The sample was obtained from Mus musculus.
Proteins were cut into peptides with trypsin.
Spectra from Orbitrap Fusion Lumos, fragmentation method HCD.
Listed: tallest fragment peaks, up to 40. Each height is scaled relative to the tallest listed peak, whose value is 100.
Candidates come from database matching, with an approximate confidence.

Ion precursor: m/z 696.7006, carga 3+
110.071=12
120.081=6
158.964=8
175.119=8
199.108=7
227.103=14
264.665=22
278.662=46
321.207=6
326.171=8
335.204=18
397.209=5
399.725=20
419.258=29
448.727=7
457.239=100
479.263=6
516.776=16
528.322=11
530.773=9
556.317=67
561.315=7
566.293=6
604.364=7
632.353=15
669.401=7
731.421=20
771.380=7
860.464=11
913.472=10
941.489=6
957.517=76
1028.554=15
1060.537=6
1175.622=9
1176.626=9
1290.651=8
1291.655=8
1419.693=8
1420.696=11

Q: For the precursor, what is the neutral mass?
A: 2087.080 Da, from (m/z − 1.00728) × 3.

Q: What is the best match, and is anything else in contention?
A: [TMTpro]-NHIEDFAPEVAWVTR (confidence 0.99)

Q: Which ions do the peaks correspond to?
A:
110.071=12 immonium H
120.081=6 immonium F
158.964=8 unknown
175.119=8 y1
199.108=7 int. PE-28
227.103=14 int. PE
264.665=22 unknown
278.662=46 b2^2
321.207=6 unknown
326.171=8 int. PEV
335.204=18 b3^2
397.209=5 int. APEV
399.725=20 b4^2
419.258=29 b1
448.727=7 b5-17^2
457.239=100 b5^2
479.263=6 y8^2
516.776=16 unknown
528.322=11 a2
530.773=9 b6^2
556.317=67 b2
561.315=7 y4
566.293=6 b7^2
604.364=7 unknown
632.353=15 y5
669.401=7 b3
731.421=20 y6
771.380=7 unknown
860.464=11 y7
913.472=10 b5
941.489=6 unknown
957.517=76 y8
1028.554=15 y9
1060.537=6 b6
1175.622=9 y10
1176.626=9 y10 13C
1290.651=8 y11
1291.655=8 y11 13C
1419.693=8 y12
1420.696=11 y12 13C

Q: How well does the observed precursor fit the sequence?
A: The error is +1.9 ppm, given a calculated m/z of 696.6993.

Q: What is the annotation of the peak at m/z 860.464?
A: m/z 860.464 is labelled y7, which refers to the last 7 residues (EVAWVTR), charge 1+.

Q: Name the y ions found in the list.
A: y1, y4, y5, y6, y7, y8, y9, y10, y11 and y12.

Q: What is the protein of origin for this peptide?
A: Bifunctional glutamate/proline--tRNA ligase (Eprs1, Q8CGC7), residues 1092 to 1106.